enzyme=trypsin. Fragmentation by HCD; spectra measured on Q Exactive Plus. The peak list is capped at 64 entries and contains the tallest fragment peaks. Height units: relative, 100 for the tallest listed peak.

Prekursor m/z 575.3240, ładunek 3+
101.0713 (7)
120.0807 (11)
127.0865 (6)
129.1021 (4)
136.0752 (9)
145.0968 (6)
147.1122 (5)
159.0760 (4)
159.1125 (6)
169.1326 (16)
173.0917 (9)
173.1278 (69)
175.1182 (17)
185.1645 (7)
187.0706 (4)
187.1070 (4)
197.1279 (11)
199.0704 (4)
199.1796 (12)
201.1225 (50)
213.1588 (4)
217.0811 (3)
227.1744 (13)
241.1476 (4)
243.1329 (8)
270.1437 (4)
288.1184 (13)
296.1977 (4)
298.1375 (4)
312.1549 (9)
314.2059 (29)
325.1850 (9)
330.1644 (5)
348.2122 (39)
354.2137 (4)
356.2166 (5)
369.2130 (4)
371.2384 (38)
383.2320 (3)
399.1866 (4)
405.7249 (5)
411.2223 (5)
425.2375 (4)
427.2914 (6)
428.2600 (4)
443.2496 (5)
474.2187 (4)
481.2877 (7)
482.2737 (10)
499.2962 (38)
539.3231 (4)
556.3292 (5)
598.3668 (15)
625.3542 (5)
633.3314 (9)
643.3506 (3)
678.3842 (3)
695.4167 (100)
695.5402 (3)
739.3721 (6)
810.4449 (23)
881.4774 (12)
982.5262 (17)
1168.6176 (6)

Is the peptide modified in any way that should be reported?
No modification to report.

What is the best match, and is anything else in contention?
SILLESVTADPVQPVR
P(correct): 99%

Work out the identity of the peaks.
[(695.4167, "y6+"), (173.1278, "a2+"), (201.1225, "b2+"), (348.2122, "y6++"), (499.2962, "y4+"), (371.2384, "y3+"), (314.2059, "b3+"), (810.4449, "y7+"), (982.5262, "y9+"), (175.1182, "y1+"), (169.1326, "internal PV-CO"), (598.3668, "y5+"), (288.1184, "internal TAD"), (227.1744, "internal IL"), (881.4774, "y8+"), (199.1796, "internal IL-CO"), (197.1279, "internal PV"), (482.2737, "y4-NH3+"), (173.0917, "internal TA"), (312.1549, "internal DPV"), (325.1850, "internal PVQ"), (243.1329, "internal LE"), (481.2877, "y4-H2O+"), (101.0713, "imm(Q)"), (427.2914, "b4+"), (1168.6176, "y11+"), (159.1125, "internal SV-CO"), (145.0968, "internal TA-CO"), (556.3292, "b5+"), (405.7249, "y7++"), (356.2166, "internal LLE"), (443.2496, "internal LLES"), (625.3542, "b6-H2O+"), (330.1644, "internal LES"), (296.1977, "b3-H2O+"), (354.2137, "y3-NH3+"), (187.0706, "internal AD"), (159.0760, "internal AD-CO"), (187.1070, "internal SV"), (199.0704, "internal ES-H2O"), (217.0811, "internal ES"), (678.3842, "y6-NH3+")]

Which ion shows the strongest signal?
At m/z 695.4167 the ion is y6+, which denotes the last 6 residues (PVQPVR), charge 1+.

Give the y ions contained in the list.
y1, y3, y4, y5, y6, y7, y8, y9 and y11.

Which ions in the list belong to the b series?
b2, b3, b4 and b5.

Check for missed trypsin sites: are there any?
No.